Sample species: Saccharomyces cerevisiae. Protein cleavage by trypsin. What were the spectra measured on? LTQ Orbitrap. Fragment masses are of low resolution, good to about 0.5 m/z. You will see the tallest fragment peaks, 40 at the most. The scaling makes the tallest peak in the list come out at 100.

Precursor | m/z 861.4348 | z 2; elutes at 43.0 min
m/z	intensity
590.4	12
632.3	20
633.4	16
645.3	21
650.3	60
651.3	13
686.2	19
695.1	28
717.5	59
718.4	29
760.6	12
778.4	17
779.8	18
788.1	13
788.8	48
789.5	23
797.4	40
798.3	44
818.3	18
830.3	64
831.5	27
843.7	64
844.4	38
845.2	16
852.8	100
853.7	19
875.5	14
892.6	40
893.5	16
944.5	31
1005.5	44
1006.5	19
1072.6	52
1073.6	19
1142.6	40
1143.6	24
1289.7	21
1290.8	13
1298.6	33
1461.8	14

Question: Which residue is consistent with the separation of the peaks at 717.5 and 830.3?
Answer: The separation is 112.8, consistent with leucine or isoleucine (L/I) at residue mass 113.1.

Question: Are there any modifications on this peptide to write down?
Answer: No, nothing to report.

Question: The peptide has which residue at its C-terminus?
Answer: Lysine (K).

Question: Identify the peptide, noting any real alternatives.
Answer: FGEVFHINKPEYNK
Estimated confidence: firm, 99%
Runners-up: none close

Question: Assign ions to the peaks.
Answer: 852.8 -> prec-H2O 2+, 830.3 -> b7, 650.3 -> y5, 717.5 -> b6, 1072.6 -> b9, 1005.5 -> y8, 1142.6 -> y9, 892.6 -> y7, 1298.6 -> b11, 944.5 -> b8, 718.4 -> b6 iso1, 695.1 -> y11 2+, 831.5 -> b7 iso1, 1143.6 -> y9 iso1, 1289.7 -> y10, 645.3 -> y10 2+, 632.3 -> y5-H2O, 1006.5 -> y8 iso1, 1073.6 -> b9 iso1, 778.4 -> y6, 893.5 -> y7 iso1, 875.5 -> y7-NH3, 1461.8 -> b12, 1290.8 -> y10 iso1, 788.1 -> y13 2+, 651.3 -> y5 iso1

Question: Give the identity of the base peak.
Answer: m/z 852.8 is labelled prec-H2O 2+, which refers to the whole peptide after loss of water.